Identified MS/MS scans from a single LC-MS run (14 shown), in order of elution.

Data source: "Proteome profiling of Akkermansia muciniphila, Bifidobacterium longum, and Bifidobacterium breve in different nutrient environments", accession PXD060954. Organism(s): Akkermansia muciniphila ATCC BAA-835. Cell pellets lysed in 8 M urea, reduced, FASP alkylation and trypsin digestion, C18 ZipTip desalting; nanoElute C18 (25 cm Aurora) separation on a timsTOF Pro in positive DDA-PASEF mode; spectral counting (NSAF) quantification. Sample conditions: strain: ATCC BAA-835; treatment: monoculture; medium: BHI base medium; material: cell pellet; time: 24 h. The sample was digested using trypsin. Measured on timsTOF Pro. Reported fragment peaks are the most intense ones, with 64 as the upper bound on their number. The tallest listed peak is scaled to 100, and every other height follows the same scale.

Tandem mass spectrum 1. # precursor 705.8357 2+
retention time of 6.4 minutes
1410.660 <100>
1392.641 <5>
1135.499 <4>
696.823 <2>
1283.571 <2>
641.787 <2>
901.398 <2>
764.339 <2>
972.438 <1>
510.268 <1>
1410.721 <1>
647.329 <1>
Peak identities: 510.27 [b4], 641.79 [y11(2+)], 647.33 [b5], 696.82 [prec-H2O(2+)], 764.34 [y7], 901.40 [y8], 972.44 [y9], 1135.50 [y10], 1410.66 [prec]
Candidate sequences: {"KFYAHDENSTAK": "90%"}
Molecular formula: C62H91N17O21
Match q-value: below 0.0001
Species: Akkermansia muciniphila
Observed mass: 1409.657 Da
Residues whose order the peaks leave open: D6-K12

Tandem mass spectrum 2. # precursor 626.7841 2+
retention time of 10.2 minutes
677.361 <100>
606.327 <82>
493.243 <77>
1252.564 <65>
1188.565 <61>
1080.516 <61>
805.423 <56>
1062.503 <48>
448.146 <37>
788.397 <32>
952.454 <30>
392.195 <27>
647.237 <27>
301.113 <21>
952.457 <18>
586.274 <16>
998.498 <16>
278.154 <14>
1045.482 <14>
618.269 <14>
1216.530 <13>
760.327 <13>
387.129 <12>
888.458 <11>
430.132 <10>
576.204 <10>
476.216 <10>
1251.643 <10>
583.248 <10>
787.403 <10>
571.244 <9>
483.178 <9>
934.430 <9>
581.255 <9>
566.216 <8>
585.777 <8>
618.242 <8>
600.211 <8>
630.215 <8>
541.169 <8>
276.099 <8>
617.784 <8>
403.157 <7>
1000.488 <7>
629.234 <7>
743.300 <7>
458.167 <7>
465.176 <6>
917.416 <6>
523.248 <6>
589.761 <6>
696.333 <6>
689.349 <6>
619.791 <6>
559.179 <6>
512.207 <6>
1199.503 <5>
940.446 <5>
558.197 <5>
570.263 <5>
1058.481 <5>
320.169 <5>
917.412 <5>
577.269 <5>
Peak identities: 276.10 [internal QM(+15.99)], 278.15 [y2], 301.11 [b3], 392.20 [y3], 448.15 [b4], 476.22 [y4-NH3], 493.24 [y4], 512.21 [b5-CH4SO], 558.20 [b5-H2O], 559.18 [b5-NH3], 576.20 [b5], 583.25 [b6-CH4SO], 589.76 [y10-NH3(2+)], 606.33 [y5], 617.78 [prec-H2O(2+)], 618.27 [prec-NH3(2+)], 629.23 [b6-H2O], 630.22 [b6-NH3], 647.24 [b6], 677.36 [y6], 696.33 [b7-CH4SO], 743.30 [b7-NH3], 760.33 [b7], 787.40 [y7-H2O], 788.40 [y7-NH3], 805.42 [y7], 888.46 [y8-CH4SO], 952.46 [y8], 1062.50 [y9-H2O], 1080.52 [y9], 1252.56 [prec]
Candidate sequences: {"GDQM(+15.99)QALTNMK": "99%"}
Molecular formula: C49H85N15O19S2
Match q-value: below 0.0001
Species: Akkermansia muciniphila
Observed mass: 1251.554 Da
Residues whose order the peaks leave open: G1-D2, M10-K11

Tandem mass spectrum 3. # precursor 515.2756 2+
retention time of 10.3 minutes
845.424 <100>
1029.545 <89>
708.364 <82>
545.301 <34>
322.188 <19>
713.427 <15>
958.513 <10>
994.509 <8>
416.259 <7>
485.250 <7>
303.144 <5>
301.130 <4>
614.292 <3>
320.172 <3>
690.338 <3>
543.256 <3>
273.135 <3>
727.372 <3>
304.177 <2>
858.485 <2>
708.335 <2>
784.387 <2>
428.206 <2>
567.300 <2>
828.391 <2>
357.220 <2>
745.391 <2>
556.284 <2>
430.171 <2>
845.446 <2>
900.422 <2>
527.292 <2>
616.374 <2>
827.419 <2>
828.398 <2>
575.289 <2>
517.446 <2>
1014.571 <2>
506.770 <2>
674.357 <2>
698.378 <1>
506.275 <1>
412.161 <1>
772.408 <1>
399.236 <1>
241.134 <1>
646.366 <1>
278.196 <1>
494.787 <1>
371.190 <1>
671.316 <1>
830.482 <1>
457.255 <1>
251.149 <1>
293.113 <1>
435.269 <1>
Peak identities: 251.15 [internal LH], 273.14 [internal HY-CO], 293.11 [internal YE], 301.13 [internal HY], 304.18 [b3-H2O], 322.19 [b3], 371.19 [internal EIQ], 399.24 [y3-NH3], 412.16 [internal HYE-H2O], 416.26 [y3], 430.17 [internal HYE], 457.26 [a4], 485.25 [b4], 506.28 [prec-H2O(2+)], 506.77 [prec-NH3(2+)], 527.29 [y4-H2O], 543.26 [internal LHYE], 545.30 [y4], 614.29 [b5], 708.36 [y5], 727.37 [b6], 827.42 [y6-H2O], 828.40 [y6-NH3], 845.42 [y6], 958.51 [y7], 1029.55 [prec]
Candidate sequences: {"ALHYEIQR": "99%"}
Molecular formula: C46H72N14O13
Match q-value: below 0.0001
Species: Akkermansia muciniphila
Observed mass: 1028.537 Da
Residues whose order the peaks leave open: Q7-R8

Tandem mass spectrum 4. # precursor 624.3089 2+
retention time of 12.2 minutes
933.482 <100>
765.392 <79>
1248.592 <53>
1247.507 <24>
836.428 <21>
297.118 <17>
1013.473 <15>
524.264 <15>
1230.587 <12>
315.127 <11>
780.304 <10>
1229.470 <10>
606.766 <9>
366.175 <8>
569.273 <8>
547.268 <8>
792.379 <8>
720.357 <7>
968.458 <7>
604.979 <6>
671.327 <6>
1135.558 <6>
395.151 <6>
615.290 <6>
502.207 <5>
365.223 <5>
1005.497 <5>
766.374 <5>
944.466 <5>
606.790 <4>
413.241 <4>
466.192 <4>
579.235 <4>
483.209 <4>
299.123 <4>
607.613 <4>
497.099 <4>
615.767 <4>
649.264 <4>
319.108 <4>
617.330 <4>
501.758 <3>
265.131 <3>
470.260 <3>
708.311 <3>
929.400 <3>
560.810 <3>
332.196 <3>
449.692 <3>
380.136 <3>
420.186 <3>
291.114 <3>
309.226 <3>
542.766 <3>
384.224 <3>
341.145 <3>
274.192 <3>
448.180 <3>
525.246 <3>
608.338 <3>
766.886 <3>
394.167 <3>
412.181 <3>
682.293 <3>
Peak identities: 297.12 [b3-H2O], 315.13 [b3], 394.17 [b4-H2O], 395.15 [b4-NH3], 412.18 [b4], 466.19 [b5-NH3], 524.26 [y9(2+)], 525.25 [internal PAPVC(+57.02)], 569.27 [y4], 765.39 [y6], 836.43 [y7], 933.48 [y8]
Candidate sequences: {"EANPAPVC(+57.02)VYK": "99%"}
Molecular formula: C55H86N14O17S
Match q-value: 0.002
Species: Akkermansia muciniphila
Observed mass: 1246.603 Da
Residues whose order the peaks leave open: E1-A2, P6-V7, C8-K11

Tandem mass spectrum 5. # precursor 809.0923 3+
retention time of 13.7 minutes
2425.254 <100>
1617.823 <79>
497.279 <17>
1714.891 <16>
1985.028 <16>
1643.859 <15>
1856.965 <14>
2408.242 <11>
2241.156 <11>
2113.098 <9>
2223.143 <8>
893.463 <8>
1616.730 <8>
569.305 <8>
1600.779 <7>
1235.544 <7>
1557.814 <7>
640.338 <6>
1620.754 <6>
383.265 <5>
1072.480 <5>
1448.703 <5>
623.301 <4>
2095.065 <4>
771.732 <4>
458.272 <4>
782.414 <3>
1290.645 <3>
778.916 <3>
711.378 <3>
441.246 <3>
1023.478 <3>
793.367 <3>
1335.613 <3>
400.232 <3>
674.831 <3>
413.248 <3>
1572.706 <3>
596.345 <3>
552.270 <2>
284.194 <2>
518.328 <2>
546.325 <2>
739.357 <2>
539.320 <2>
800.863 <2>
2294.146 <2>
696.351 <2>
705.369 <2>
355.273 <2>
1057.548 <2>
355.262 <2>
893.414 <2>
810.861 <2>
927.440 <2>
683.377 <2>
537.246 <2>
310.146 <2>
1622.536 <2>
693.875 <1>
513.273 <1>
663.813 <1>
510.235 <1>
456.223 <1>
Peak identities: 413.25 [a4], 441.25 [b4], 456.22 [internal AQQQ], 552.27 [b5-NH3], 569.31 [b5], 640.34 [b6], 683.38 [y13-NH3(2+)], 711.38 [b7], 778.92 [y15(2+)], 782.41 [b8], 893.46 [y18(2+)], 1643.86 [y16], 1714.89 [y17], 1856.97 [y19], 1985.03 [y20], 2095.07 [y21-H2O], 2113.10 [y21], 2223.14 [y22-H2O], 2241.16 [y22], 2294.15 [y23-H2O], 2425.25 [prec]
Candidate sequences: {"LAQQQAAASSSSGLELERPASVPK": "90%"}
Molecular formula: C102H173N31O37
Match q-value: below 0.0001
Species: Akkermansia muciniphila
Observed mass: 2424.255 Da
Residues whose order the peaks leave open: L1-A2, S10-K24
Probably mixed in: VALVYGQM(+15.99)NEPPGAR, 2+, precursor 809.40. Ions: 284.19 [b3], 383.27 [b4], 400.23 [y4], 497.28 [y5], 546.33 [b5], 1072.48 [y10], 1235.54 [y11]

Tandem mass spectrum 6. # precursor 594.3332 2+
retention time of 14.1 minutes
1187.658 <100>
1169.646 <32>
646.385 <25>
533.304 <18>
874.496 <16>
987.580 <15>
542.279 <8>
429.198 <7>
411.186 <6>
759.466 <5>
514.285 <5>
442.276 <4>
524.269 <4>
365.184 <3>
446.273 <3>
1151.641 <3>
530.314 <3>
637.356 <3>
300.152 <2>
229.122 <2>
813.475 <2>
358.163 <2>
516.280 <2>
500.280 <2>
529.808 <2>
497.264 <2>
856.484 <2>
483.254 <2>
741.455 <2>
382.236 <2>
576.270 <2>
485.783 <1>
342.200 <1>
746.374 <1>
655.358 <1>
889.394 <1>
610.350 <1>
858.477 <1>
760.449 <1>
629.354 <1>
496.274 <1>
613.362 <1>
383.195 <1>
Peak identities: 300.15 [internal ALD], 342.20 [internal LDL], 411.19 [b4-H2O], 429.20 [b4], 446.27 [y4], 485.78 [y9-NH3(2+)], 514.29 [a5], 516.28 [y5-NH3], 524.27 [b5-H2O], 529.81 [y10(2+)], 533.30 [y5], 542.28 [b5], 629.35 [y6-NH3], 637.36 [b6-H2O], 646.39 [y6], 655.36 [b6], 741.46 [y7-H2O], 759.47 [y7], 856.48 [y8-H2O], 874.50 [y8], 987.58 [y9], 1187.66 [prec]
Candidate sequences: {"EALDLLSGNKK": "99%"}
Molecular formula: C51H90N14O18
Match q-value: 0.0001
Species: Akkermansia muciniphila
Observed mass: 1186.652 Da
Residues whose order the peaks leave open: G8-K11

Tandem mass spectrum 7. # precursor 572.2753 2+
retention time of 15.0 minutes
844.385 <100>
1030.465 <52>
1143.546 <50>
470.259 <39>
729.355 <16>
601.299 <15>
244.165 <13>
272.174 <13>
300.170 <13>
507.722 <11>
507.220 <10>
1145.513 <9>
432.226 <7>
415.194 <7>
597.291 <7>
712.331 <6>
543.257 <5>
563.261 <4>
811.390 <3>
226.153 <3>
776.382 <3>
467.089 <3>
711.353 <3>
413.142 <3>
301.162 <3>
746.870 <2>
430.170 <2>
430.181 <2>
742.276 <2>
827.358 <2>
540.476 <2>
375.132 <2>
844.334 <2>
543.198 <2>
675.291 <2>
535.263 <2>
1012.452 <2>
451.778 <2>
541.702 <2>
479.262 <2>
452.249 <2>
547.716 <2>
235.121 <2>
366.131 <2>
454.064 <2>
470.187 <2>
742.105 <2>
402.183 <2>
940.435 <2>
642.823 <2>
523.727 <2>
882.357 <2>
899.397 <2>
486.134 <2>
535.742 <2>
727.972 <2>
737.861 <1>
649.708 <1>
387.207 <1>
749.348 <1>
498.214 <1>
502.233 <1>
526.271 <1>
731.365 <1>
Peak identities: 226.15 [y2-H2O], 244.17 [y2], 272.17 [a2], 300.17 [b2], 375.13 [internal DQM], 415.19 [b3], 430.17 [internal WDQ], 452.25 [y4-H2O], 470.26 [y4], 507.22 [y8-NH3(2+)], 507.72 [y8-NH3(2+) isotope], 543.26 [b4], 601.30 [y5], 711.35 [y6-H2O], 712.33 [y6-NH3], 729.36 [y6], 827.36 [y7-NH3], 844.39 [y7], 1012.45 [y8-H2O], 1030.47 [y8], 1143.55 [prec]
Candidate sequences: {"IWDQMPEPK": "99%"}
Molecular formula: C52H78N12O15S
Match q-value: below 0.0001
Species: Akkermansia muciniphila
Observed mass: 1142.536 Da
Residues whose order the peaks leave open: P6-E7, P8-K9

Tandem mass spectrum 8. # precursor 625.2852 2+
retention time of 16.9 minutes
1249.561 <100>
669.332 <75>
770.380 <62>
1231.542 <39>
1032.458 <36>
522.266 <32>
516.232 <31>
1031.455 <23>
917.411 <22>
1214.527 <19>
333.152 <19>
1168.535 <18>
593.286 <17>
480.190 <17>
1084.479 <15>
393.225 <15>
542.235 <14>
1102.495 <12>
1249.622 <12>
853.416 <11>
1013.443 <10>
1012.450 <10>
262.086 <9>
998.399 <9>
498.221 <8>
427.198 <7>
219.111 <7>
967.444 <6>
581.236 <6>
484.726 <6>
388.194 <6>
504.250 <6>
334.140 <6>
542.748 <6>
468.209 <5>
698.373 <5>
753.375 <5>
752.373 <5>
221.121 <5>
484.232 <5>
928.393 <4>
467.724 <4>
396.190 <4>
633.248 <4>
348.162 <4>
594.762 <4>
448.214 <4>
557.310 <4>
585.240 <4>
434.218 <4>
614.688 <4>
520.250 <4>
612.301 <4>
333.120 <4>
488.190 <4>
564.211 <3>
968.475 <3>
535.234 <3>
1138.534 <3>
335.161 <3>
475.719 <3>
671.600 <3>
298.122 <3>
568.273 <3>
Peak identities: 219.11 [b2], 262.09 [internal NM(+15.99)], 333.12 [internal ANM(+15.99)], 333.15 [b3], 393.23 [y3], 480.19 [b4], 484.23 [y8-CH4SO(2+)], 504.25 [y4-H2O], 516.23 [y8(2+)], 522.27 [y4], 542.75 [y9-H2O(2+)], 564.21 [b5-NH3], 581.24 [b5], 593.29 [prec-CH4SO(2+)], 669.33 [y5], 752.37 [y6-H2O], 770.38 [y6], 853.42 [y7-CH4SO], 917.41 [y7], 928.39 [b8], 1013.44 [y8-H2O], 1031.46 [y8], 1084.48 [y9-H2O], 1102.50 [y9], 1249.56 [prec]
Candidate sequences: {"FANM(+15.99)TFEAFR": "99%"}
Molecular formula: C57H80N14O16S
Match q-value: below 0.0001
Species: Akkermansia muciniphila
Observed mass: 1248.556 Da
Residues whose order the peaks leave open: F9-R10

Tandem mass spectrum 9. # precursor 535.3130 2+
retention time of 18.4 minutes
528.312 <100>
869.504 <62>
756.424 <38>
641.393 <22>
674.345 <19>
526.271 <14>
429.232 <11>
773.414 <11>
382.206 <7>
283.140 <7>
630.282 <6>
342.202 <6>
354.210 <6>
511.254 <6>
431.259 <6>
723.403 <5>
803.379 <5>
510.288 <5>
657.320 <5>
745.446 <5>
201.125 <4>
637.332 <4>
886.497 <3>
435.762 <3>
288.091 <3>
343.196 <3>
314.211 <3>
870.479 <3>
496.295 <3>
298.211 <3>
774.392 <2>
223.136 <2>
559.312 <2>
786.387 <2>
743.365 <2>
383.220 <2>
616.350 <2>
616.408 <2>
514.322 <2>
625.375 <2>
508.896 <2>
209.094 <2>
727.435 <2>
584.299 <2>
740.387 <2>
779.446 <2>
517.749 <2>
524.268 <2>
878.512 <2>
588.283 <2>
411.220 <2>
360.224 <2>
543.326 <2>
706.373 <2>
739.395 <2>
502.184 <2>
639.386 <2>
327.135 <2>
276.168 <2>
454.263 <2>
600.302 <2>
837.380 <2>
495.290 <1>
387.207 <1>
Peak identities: 201.13 [b2], 283.14 [internal PAN], 314.21 [b3], 342.20 [internal ILD], 343.20 [y3-NH3], 360.22 [y3], 382.21 [internal PANV], 411.22 [b4-H2O], 429.23 [b4], 431.26 [y4], 528.31 [y5], 641.39 [y6], 739.40 [y7-NH3], 756.42 [y7], 869.50 [y8]
Candidate sequences: {"SILDIPANVK": "99%"}
Molecular formula: C48H84N12O15
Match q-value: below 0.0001
Species: Akkermansia muciniphila
Observed mass: 1068.611 Da
Residues whose order the peaks leave open: S1-I2, N8-K10

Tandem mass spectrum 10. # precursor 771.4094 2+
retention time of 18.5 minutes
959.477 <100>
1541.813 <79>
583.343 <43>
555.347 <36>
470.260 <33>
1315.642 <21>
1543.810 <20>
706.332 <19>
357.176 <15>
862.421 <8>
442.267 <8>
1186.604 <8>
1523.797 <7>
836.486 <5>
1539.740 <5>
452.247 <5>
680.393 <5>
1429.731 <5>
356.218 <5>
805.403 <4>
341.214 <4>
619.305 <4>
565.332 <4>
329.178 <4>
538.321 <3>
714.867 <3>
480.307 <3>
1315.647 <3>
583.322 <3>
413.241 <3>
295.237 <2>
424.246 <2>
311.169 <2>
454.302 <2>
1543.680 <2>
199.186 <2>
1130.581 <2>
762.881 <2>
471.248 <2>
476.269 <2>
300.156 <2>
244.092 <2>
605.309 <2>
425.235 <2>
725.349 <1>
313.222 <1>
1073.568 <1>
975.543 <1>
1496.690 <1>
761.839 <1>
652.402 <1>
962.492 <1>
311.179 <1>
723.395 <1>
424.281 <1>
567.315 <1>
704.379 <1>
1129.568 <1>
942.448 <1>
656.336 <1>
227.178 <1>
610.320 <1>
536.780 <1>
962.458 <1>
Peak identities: 227.18 [b2], 244.09 [internal EGG], 300.16 [internal IEG], 356.22 [b3], 357.18 [internal IEGG], 413.24 [b4], 442.27 [a5], 452.25 [b5-H2O], 470.26 [b5], 536.78 [y10(2+)], 555.35 [a6], 565.33 [b6-H2O], 583.34 [b6], 619.31 [y5], 652.40 [a7], 680.39 [b7], 706.33 [y6], 714.87 [y14(2+)], 805.40 [y7], 836.49 [b9], 862.42 [y8], 942.45 [y9-NH3], 959.48 [y9], 1129.57 [y11], 1186.60 [y12], 1315.65 [y13], 1541.81 [prec]
Candidate sequences: {"LIEGGLPGVSSELDR": "99%"}
Molecular formula: C66H112N18O24
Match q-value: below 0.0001
Species: Akkermansia muciniphila
Observed mass: 1540.804 Da
Residues whose order the peaks leave open: S11-R15

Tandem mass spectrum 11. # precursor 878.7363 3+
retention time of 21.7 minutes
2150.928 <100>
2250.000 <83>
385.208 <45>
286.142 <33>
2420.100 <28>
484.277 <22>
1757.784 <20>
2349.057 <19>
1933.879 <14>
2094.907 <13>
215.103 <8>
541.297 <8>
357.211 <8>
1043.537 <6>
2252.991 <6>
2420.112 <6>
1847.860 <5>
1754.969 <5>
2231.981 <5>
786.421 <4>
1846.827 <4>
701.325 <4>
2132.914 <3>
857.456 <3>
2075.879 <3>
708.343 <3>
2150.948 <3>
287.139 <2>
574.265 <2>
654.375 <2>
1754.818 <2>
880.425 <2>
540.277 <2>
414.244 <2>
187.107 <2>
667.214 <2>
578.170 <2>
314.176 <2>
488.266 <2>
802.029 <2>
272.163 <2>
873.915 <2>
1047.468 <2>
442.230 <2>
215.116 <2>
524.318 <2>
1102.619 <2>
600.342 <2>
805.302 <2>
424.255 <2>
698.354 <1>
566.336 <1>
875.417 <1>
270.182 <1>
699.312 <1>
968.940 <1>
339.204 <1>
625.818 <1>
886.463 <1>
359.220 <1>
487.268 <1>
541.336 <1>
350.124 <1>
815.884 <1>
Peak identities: 187.11 [a2], 215.10 [b2], 270.18 [internal VAV], 286.14 [b3], 357.21 [a4], 385.21 [b4], 484.28 [b5], 487.27 [y4], 541.30 [b6], 600.34 [y5], 625.82 [y10-NH3(2+)], 701.33 [b7], 786.42 [y6], 815.88 [y13(2+)], 857.46 [y7], 1043.54 [y8], 1047.47 [y17(2+)], 1846.83 [y15], 1933.88 [y16], 2075.88 [y17-H2O], 2132.91 [y18-H2O], 2150.93 [y18], 2231.98 [y19-H2O], 2250.00 [y19], 2349.06 [y20], 2420.11 [y21]
Candidate sequences: {"DVAVVGC(+57.02)STDSEFSHWAWINTPR": "99%"}
Molecular formula: C116H168N32O37S
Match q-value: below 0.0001
Species: Akkermansia muciniphila
Observed mass: 2633.187 Da
Residues whose order the peaks leave open: D1-V2, T9-D10, S11-H15, N20-R23

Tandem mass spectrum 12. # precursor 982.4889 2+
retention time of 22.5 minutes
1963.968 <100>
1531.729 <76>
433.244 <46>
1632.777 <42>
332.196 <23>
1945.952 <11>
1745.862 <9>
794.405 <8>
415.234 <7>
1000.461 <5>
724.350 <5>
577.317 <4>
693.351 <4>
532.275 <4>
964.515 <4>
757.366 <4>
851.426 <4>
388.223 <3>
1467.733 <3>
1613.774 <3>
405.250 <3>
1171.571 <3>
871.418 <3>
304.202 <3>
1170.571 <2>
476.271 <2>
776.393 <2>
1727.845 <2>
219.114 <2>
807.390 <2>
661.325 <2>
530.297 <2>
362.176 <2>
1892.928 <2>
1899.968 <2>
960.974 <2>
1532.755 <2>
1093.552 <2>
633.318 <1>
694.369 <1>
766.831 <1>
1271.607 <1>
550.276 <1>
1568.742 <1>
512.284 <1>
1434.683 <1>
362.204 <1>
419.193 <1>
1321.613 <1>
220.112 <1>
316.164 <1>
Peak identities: 219.11 [b2], 304.20 [a3], 332.20 [b3], 362.20 [internal FIT], 405.25 [a4], 415.23 [b4-H2O], 419.19 [internal PYTG], 433.24 [b4], 476.27 [y4], 512.28 [b5-H2O], 530.30 [b5], 532.28 [internal PYTGI], 577.32 [y5], 693.35 [b6], 724.35 [y6], 757.37 [y13-H2O(2+)], 776.39 [b7-H2O], 794.41 [b7], 851.43 [b8], 871.42 [y7], 964.52 [b9], 1000.46 [y8], 1093.55 [b10], 1170.57 [y10], 1171.57 [y10 isotope], 1271.61 [y11], 1434.68 [y12], 1467.73 [y13-CH4SO], 1531.73 [y13], 1632.78 [y14], 1727.85 [y15-H2O], 1745.86 [y15], 1892.93 [y16], 1963.97 [prec]
Candidate sequences: {"AFITPYTGIEFM(+15.99)TSELK": "99%"}
Molecular formula: C91H138N18O28S
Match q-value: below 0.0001
Species: Akkermansia muciniphila
Observed mass: 1962.963 Da
Residues whose order the peaks leave open: S14-K17

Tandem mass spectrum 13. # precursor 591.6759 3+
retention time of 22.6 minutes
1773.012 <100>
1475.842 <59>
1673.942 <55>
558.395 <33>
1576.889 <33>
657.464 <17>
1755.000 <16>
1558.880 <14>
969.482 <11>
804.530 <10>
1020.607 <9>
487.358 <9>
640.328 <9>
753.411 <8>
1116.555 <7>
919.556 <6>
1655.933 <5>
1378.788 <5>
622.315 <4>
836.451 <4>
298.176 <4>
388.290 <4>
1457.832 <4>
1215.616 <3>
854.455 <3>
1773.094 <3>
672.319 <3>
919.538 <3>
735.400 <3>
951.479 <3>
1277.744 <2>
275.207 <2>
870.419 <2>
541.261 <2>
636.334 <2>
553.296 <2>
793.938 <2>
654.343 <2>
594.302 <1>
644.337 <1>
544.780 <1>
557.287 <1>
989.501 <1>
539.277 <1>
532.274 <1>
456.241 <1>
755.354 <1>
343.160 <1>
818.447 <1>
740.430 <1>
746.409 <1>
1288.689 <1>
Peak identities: 275.21 [y2], 298.18 [b3], 343.16 [internal PTGS], 388.29 [y3], 456.24 [internal PTGSL], 487.36 [y4], 541.26 [internal PTPTGS], 553.30 [b6], 557.29 [internal PTGSLT], 558.40 [y5], 622.32 [b7-H2O], 640.33 [b7], 657.46 [y6], 735.40 [b8-H2O], 753.41 [b8], 804.53 [y7], 836.45 [b9-H2O], 854.46 [b9], 919.56 [y8], 951.48 [b10-H2O], 969.48 [b10], 1020.61 [y9], 1116.56 [b11], 1215.62 [b12], 1277.74 [y12], 1378.79 [y13], 1457.83 [y14-H2O], 1475.84 [y14], 1558.88 [y15-H2O], 1576.89 [y15], 1655.93 [y16-H2O], 1673.94 [y16], 1773.01 [prec]
Candidate sequences: {"VPTPTGSLTDFVAVLKK": "99%"}
Molecular formula: C82H137N19O24
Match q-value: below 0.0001
Species: Akkermansia muciniphila
Observed mass: 1772.006 Da
Residues whose order the peaks leave open: none

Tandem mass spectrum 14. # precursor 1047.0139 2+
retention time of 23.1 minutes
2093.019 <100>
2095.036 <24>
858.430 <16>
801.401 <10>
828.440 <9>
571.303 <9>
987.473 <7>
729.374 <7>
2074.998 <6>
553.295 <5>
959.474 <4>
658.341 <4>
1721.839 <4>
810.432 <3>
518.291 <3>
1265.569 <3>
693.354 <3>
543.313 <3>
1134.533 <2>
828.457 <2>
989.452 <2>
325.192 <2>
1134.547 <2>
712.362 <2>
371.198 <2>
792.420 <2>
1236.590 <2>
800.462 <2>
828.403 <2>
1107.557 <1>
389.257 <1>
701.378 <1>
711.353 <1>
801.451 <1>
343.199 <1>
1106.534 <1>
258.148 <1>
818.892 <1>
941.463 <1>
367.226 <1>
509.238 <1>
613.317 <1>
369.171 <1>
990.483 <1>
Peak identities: 371.20 [b4], 389.26 [y3], 518.29 [y4], 543.31 [a6], 553.30 [b6-H2O], 571.30 [b6], 658.34 [b7], 701.38 [a8], 729.37 [b8], 801.40 [y7], 810.43 [b9-H2O], 828.44 [b9], 858.43 [y8], 941.46 [b10-H2O], 959.47 [b10], 987.47 [y9], 1106.53 [b11], 1134.55 [y10], 1265.57 [y11], 2093.02 [prec]
Candidate sequences: {"ALGESLSAVMFEGPGEELTR": "99%"}
Molecular formula: C90H145N23O32S
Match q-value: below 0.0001
Species: Akkermansia muciniphila
Observed mass: 2092.013 Da
Residues whose order the peaks leave open: A1-E4, S5-L6, P14-E16, L18-R20